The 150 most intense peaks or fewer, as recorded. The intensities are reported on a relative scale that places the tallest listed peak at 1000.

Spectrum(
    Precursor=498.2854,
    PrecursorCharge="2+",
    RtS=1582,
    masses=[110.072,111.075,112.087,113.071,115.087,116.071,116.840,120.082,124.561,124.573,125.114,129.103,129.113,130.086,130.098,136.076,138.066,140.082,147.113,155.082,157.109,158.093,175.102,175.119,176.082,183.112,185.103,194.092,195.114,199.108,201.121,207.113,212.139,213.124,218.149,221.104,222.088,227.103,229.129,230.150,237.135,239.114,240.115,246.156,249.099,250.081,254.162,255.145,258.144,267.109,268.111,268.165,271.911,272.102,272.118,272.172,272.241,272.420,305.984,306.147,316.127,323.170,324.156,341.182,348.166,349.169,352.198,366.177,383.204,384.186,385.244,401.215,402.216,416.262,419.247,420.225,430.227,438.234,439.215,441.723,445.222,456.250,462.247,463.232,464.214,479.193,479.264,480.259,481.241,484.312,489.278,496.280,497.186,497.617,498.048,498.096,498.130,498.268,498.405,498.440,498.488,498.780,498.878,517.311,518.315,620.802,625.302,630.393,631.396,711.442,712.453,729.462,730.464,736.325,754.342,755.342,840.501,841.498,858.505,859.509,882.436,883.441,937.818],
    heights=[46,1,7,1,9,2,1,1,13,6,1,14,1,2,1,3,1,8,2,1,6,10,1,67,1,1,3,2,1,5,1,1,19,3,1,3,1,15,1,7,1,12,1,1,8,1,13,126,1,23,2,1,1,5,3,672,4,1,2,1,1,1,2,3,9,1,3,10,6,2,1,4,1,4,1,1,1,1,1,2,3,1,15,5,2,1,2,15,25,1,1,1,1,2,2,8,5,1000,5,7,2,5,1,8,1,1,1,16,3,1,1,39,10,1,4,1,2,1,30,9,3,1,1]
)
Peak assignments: 175.12 = y1 +R; 246.16 = y2 +A; 416.26 = y4 +AV; 517.31 = y5 +T; 630.39 = y6 +L; 729.46 = y7 +V; 858.51 = y8 +E; 267.11 = b2 +HE; 366.18 = b3 +V; 479.26 = b4 +L; 157.11 = y1-18; 158.09 = y1-17; 229.13 = y2-17; 840.50 = y8-18; 249.10 = b2-18; 348.17 = b3-18; 239.11 = a2; 489.28 = precursor-18^2+; 385.24 = internal VLTA; 110.07 = immonium H; 112.09 = immonium R-17; 129.11 = immonium R; 111.08 = immonium H isotope; 240.12 = a2 isotope; 268.11 = b2 isotope; 349.17 = b3-18 isotope; 518.32 = y5 isotope; 631.40 = y6 isotope; 730.46 = y7 isotope; 841.50 = y8-18 isotope; 859.51 = y8 isotope
Top candidate: HEVLTAVAR
Assignment confidence: high
Modifications: none
Molecular formula: C43H74N14O13
Monoisotopic mass: 994.5560 Da
Matched intensity: 14%
Backbone bonds with an ion: 7 of 8
Precursor neutral mass: 994.556 Da
Order not fixed by the main ion series: A6-V7

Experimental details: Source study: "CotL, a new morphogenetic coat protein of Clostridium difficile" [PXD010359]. Source species: Clostridioides difficile 630. Proteins were proteolysed with trypsin. Fragmentation by HCD; spectra measured on Q Exactive HF.